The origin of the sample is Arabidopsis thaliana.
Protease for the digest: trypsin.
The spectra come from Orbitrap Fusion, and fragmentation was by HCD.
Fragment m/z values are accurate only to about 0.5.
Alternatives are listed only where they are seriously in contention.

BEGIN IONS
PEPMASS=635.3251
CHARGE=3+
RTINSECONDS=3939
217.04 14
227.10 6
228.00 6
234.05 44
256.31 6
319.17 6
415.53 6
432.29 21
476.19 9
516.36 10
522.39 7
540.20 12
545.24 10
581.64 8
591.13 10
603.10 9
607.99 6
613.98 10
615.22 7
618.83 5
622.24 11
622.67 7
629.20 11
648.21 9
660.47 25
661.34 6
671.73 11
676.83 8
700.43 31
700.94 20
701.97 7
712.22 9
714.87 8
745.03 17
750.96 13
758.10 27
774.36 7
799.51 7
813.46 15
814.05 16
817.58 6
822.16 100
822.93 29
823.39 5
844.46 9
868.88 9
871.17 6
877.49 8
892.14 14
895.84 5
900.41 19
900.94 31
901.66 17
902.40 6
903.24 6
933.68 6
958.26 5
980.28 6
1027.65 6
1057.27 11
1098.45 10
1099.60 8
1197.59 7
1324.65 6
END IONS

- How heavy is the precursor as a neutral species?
  1902.953 Da; that is (m/z − 1.00728) times 3.

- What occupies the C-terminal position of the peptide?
  Arginine [R].

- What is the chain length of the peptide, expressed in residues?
  17 residues in total.

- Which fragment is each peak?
  m/z 319.17: y3 +SGR
m/z 432.29: y4 +I
m/z 660.47: y6 +DL
m/z 844.46: y8 +AL
m/z 622.24: y11 2+ +RQD
m/z 700.43: y13 2+ +GV
m/z 758.10: y14 2+ +D
m/z 822.16: y15 2+ +Q
m/z 817.58: b7
m/z 799.51: b7-H2O
m/z 234.05: a2
m/z 545.24: y5 or b5-NH3

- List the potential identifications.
  NFQDGVRQDALDLISGR (high, 99%)

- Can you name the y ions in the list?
  y3, y4, y6, y8, y11, y13, y14 and y15.